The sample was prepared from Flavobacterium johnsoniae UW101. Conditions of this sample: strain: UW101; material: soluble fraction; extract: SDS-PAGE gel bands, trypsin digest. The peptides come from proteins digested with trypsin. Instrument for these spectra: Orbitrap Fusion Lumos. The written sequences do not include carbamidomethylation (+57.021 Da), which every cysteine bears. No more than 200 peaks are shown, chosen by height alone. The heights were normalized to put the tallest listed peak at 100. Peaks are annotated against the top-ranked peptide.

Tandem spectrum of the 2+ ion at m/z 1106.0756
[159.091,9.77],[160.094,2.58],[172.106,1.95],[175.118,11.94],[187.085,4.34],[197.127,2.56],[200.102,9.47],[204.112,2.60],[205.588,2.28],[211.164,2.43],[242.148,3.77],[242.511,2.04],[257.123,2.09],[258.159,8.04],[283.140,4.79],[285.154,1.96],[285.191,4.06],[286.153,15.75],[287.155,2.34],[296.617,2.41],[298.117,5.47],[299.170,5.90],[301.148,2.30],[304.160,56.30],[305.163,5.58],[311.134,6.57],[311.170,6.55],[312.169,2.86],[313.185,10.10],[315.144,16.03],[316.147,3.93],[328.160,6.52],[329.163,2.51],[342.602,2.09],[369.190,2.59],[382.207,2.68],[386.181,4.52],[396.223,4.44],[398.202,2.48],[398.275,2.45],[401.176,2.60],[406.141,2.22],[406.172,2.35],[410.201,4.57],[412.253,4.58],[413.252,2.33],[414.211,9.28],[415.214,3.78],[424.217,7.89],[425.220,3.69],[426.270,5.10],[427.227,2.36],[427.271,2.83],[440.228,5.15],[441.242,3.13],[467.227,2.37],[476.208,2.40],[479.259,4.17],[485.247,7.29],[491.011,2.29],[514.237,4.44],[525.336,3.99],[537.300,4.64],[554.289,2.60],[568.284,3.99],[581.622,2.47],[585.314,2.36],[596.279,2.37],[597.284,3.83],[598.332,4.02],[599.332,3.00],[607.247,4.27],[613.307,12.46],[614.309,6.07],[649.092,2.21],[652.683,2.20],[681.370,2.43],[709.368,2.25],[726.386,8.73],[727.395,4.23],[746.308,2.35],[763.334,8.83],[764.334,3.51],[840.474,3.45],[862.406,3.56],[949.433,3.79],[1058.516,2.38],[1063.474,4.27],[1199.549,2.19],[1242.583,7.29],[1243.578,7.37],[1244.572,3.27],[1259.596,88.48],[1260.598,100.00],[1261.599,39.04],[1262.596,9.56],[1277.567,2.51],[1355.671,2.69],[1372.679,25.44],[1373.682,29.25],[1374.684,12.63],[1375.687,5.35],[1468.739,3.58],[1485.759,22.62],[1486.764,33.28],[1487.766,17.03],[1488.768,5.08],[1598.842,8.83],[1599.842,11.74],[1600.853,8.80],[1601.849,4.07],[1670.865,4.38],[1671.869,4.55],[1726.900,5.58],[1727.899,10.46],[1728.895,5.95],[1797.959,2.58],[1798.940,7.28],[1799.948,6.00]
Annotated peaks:
175.118 → y1
304.160 → y2
476.208 → y4
607.247 → y5
763.334 → y7
862.406 → y8
949.433 → y9
1063.474 → y10
1259.596 → y12
1372.679 → y13
1485.759 → y14
1598.842 → y15
1726.900 → y17
1797.959 → y18
286.153 → b2
414.211 → b3
485.247 → b4
613.307 → b6
726.386 → b7
401.176 → y3-H2O
746.308 → y7-NH3
1242.583 → y12-NH3
1468.739 → y14-NH3
596.279 → b6-NH3
709.368 → b7-NH3
258.159 → a2
585.314 → a6
172.106 → QA-CO internal
197.127 → PV internal
200.102 → QA internal
242.148 → GAI internal
257.123 → QAG internal
283.140 → VNS-H2O internal
301.148 → VNS internal
311.170 → PVN internal
313.185 → AGAI internal
315.144 → WQ internal
328.160 → QAGA internal
386.181 → WQA internal
398.202 → PVNS internal
554.289 → PVNSVG internal
159.091 → imm. W
160.094 → imm. W 13C
287.155 → b2 13C
305.163 → y2 13C
316.147 → WQ internal 13C
329.163 → QAGA internal 13C
415.214 → b3 13C
614.309 → b6 13C
727.395 → b7 13C
764.334 → y7 13C
1243.578 → y12-NH3 13C
1244.572 → y12-NH3 13C2
1260.598 → y12 13C
1261.599 → y12 13C2
1262.596 → y12 13C3
1373.682 → y13 13C
1374.684 → y13 13C2
1375.687 → y13 13C3
1486.764 → y14 13C
1487.766 → y14 13C2
1488.768 → y14 13C3
1599.842 → y15 13C
1600.853 → y15 13C2
1601.849 → y15 13C3
1727.899 → y17 13C
1728.895 → y17 13C2
Best candidate: VWQAGAILLPVNSVGVMGDER, probability 99%
Modifications: none
Elemental formula: C98H159N27O29S
Monoisotopic mass: 2210.1518 Da
Intensity explained: 80%
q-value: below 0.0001
Residues whose order the peaks leave open: V1-W2, G5-A6, P10-V11, G15-V16, G18-D19